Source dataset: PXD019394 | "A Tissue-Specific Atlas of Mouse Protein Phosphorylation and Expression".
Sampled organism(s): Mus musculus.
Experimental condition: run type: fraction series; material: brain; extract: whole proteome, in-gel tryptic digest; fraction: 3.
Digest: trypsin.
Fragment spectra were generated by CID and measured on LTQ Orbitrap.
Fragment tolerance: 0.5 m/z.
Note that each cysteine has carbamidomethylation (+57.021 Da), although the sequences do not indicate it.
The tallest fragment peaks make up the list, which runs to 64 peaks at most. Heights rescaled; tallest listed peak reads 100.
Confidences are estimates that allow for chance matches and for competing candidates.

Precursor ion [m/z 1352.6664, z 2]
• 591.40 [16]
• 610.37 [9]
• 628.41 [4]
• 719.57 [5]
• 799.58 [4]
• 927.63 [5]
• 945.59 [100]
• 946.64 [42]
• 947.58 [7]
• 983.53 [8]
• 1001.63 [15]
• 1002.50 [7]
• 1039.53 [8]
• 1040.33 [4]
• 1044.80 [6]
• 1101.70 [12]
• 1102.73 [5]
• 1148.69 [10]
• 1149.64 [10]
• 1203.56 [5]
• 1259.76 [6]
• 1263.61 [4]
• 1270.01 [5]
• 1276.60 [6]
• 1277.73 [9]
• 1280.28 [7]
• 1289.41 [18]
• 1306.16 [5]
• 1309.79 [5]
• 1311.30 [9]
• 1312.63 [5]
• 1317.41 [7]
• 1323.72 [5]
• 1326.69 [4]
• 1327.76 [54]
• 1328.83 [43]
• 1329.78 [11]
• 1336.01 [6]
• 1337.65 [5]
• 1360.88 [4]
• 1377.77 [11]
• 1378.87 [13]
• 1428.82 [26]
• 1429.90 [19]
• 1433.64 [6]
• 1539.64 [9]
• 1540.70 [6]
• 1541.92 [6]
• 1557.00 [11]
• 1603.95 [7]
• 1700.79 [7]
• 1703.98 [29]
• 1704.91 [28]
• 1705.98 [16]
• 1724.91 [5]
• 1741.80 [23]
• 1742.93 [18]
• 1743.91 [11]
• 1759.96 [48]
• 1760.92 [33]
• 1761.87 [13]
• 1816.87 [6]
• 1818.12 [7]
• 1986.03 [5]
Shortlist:
1) GAGPESEPYIFQTPEGVPEQPSFLK	0.99
PTMs: none; Formula: C124H182N28O40; Mass error: +4.2 ppm; Share of listed intensity explained: 69%; Bond coverage: 10 of 24; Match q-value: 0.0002; Source protein: Neural cell adhesion molecule L1-like protein (Chl1, P70232); Precursor neutral mass: 2703.318 Da; Order not fixed by the main ion series: G1-E7, P8-I10, P14-E15, P18-E19, P21-K25
Assignments: {"591.40": "y5", "610.37": "b7-H2O", "628.41": "b7", "719.57": "y6", "927.63": "y8-H2O", "945.59": "y8", "946.64": "y8 isotope", "983.53": "b10-H2O", "1001.63": "b10", "1002.50": "b10 isotope", "1044.80": "y9", "1101.70": "y10", "1102.73": "y10 isotope", "1148.69": "b11", "1259.76": "b12-NH3", "1276.60": "b12", "1309.79": "y12-H2O", "1327.76": "y12", "1328.83": "y12 isotope", "1377.77": "b13", "1428.82": "y13", "1429.90": "y13 isotope", "1557.00": "y14", "1603.95": "b15", "1703.98": "y15", "1704.91": "y15 isotope", "1741.80": "b17-H2O", "1759.96": "b17", "1760.92": "b17 isotope", "1986.03": "b19"}